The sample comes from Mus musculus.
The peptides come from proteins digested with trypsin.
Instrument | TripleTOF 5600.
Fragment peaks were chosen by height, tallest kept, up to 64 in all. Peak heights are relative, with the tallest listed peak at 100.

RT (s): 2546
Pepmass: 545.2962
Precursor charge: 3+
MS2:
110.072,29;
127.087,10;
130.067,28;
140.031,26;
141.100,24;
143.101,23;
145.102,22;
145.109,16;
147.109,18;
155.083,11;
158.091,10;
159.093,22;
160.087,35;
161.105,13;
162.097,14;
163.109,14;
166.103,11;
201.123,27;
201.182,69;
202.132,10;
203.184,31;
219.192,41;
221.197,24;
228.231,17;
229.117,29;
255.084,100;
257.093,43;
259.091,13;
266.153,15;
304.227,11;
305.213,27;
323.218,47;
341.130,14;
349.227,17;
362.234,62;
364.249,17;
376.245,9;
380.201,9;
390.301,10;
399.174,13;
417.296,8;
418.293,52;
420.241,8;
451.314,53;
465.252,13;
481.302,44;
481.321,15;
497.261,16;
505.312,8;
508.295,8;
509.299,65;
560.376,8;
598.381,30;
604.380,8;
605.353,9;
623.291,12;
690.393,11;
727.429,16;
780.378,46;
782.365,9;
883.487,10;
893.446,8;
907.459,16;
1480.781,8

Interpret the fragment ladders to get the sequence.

Converting the precursor at m/z 545.2962 (3+) to neutral mass gives 1632.867 Da.

y series, C-terminal residue first, counted from water plus a proton (19.018):
y1 451.314: +432.296 = K(+304.21)
y2 598.381: +147.067 = F
y3 727.429: +129.048 = E
From the last y ion to the whole peptide (MH+): 906.45 = a gap of unknown composition

The b series is read from the N-terminus and starts from a proton (1.007):
b1 362.234: +361.227 = G with the terminal +304.21
b2 509.299: +147.065 = F
b? 907.459: +398.160 = a gap of unknown composition
The whole peptide (MH+ - H2O) lies 708.40 above the last b ion, matching a gap of unknown composition

These steps get as far as [+304.2054]-GF{398.160}EFK[+304.2054], leaving the gaps open.

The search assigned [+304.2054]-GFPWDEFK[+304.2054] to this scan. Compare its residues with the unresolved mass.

398.160 = PWD (calculated 398.159)
Whole peptide: calculated 1632.876 Da, measured 1632.867.

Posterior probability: 98%
Matched peaks: 159.093: Imm-W; 305.213: whole tag; 362.234: b_1; 451.314: y_1; 481.302: a_2; 509.299: b_2; 598.381: y_2; 727.429: y_3; 907.459: b_5